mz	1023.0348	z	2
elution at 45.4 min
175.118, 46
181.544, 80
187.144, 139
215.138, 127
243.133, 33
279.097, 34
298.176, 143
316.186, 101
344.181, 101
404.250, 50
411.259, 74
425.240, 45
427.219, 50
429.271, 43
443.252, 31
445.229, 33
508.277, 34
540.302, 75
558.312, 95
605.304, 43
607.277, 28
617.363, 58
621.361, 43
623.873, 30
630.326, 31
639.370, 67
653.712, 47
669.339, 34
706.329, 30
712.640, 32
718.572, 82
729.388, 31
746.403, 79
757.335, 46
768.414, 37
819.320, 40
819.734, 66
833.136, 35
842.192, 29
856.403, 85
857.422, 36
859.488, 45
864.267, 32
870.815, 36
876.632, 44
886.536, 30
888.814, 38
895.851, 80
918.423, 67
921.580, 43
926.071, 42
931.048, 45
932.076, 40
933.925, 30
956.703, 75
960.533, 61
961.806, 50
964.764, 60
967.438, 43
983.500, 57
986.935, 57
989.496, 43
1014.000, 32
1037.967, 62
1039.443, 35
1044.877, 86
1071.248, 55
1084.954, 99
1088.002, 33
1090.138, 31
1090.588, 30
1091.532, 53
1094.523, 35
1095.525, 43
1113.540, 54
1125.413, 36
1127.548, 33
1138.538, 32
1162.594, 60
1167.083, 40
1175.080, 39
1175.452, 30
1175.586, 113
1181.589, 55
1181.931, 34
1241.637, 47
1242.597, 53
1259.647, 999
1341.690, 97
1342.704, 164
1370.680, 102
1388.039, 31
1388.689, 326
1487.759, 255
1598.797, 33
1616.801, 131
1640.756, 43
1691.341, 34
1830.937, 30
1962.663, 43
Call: TITLEVEPSDTIENVK(cm)AK
Confidence: leaning
Could also be: none in contention
Interpreted peaks:
a2+ 187.14
b2+ 215.14
internal LE 243.13
b3-H2O+ 298.18
b3+ 316.19
internal TLE 344.18
y3+ 404.25
b4-H2O+ 411.26
b4+ 429.27
internal TLEV 443.25
b5-H2O+ 540.30
b5+ 558.31
y5+ 617.36
y11++ 630.33
b6-H2O+ 639.37
y6+ 746.40
b7-H2O+ 768.41
y7+ 859.49
y8+ 960.53
y10+ 1162.59
y11-H2O+ 1241.64
y11+ 1259.65
y12-H2O+ 1370.68
y12+ 1388.69
y13+ 1487.76
y14-H2O+ 1598.80
y14+ 1616.80
y16+ 1830.94

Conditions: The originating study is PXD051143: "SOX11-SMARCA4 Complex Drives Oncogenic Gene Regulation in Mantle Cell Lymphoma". Species sampled: Homo sapiens. Experimental condition: strain: JVM2; material: nuclear protein extract; genotype: BioID2-SOX11 fusion; treatment: doxycycline 0.1 ug/mL and biotin 50 uM; time: 24 h; extract: streptavidin pull-down of biotinylated proteins. Cleaved with trypsin. Acquisition details: instrument Orbitrap Fusion Lumos, fragmentation HCD.